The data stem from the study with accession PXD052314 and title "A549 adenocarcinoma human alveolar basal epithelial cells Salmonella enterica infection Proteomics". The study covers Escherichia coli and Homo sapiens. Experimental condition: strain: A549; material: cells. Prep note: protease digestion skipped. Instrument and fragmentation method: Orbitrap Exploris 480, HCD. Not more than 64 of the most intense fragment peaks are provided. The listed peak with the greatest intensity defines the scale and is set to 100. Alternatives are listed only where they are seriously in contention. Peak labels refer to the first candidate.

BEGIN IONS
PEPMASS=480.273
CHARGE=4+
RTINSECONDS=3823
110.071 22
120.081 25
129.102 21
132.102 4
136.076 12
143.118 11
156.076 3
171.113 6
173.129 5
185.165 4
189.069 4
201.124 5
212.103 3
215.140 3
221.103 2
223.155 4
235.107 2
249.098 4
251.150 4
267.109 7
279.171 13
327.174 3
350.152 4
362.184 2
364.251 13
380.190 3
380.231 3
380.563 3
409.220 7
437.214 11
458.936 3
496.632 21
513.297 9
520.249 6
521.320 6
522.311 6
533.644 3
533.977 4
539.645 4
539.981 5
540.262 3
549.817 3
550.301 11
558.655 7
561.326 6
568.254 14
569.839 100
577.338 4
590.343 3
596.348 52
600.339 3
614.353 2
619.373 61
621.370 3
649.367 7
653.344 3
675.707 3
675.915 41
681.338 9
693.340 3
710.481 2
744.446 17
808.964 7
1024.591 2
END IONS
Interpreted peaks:
569.839: y10++
619.373: y11++
596.348: y16+++
675.915: y12++
110.071: immonium H
496.632: y13+++
744.446: y13++
568.254: b5
364.251: y6++
437.214: internal GLEH
143.118: internal GL-CO
681.338: b6
808.964: y14++
267.109: internal EH
561.326: y10-NH3++
171.113: internal GL
539.981: y14+++ isotope
132.102: y1
223.155: internal HI-CO
249.098: internal EH-H2O
189.069: b2
251.150: internal HI
539.645: y14+++
577.338: y15+++
212.103: internal PN
380.563: y10+++ isotope
653.344: a6
380.190: internal LEH
540.262: a5
380.231: y10+++
362.184: internal LEH-H2O
1024.591: y9-NH3
Interpretation: MGLEHIVPNAELRGRLL
ID confidence: 0.99
PTMs: none
Explained intensity: 70%
Cleavages seen: 9 of 16
Source protein: Dual specificity protein phosphatase 1 (DUSP1, P28562)
Position in protein: 60-76
Taxon: Homo sapiens
Neutral mass: 1917.063 Da
Order not fixed by the main ion series: P8-E11, L12-L16